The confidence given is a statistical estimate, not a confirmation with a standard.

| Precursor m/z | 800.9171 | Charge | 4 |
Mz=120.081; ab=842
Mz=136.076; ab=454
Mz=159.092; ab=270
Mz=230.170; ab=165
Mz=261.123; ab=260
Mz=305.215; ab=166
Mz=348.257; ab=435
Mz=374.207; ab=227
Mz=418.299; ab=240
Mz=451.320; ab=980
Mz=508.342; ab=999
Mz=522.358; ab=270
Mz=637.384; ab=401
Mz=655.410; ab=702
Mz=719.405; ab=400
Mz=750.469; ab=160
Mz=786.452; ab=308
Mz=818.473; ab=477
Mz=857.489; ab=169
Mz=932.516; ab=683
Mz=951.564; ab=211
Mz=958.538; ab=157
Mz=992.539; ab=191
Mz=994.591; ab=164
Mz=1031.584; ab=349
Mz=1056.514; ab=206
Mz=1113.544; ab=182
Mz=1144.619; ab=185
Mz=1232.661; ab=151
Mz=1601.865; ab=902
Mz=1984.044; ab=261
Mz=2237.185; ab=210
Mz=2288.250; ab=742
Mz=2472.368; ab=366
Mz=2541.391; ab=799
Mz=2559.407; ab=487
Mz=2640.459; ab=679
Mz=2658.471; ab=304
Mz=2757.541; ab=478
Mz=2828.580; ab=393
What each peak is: 451.320 (y1) | 508.342 (y2) | 655.410 (y3) | 786.452 (y4) | 857.489 (y5) | 958.538 (y6) | 1144.619 (y7) | 1056.514 (b10) | 374.207 (int. PYL) | 120.081 (F immonium) | 136.076 (Y immonium) | 159.092 (W immonium) | 305.215 (intact tag)
Peptide matches:
* VAAQNMLAQEAEINTVPYLWTAMFGK[+304.2071]	highly likely, 90%
Mods: a TMTpro tag on K26; Calculated monoisotopic mass: 3199.6371 Da; Precursor mass error: +0.7 ppm; Matched intensity: 35%; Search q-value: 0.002; Taxon: Rattus norvegicus; Precursor neutral mass: 3199.639 Da

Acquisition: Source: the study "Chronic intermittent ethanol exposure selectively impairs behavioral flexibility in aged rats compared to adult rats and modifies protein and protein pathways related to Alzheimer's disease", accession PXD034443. The sample was obtained from Rattus norvegicus. Experimental condition: material: hippocampus; time: young adult (8 weeks old at start); tmt mix: ethanol gavage and water gavage rats; fraction: 13. Proteins were digested with trypsin. The experiment used Q Exactive HF as its mass spectrometer.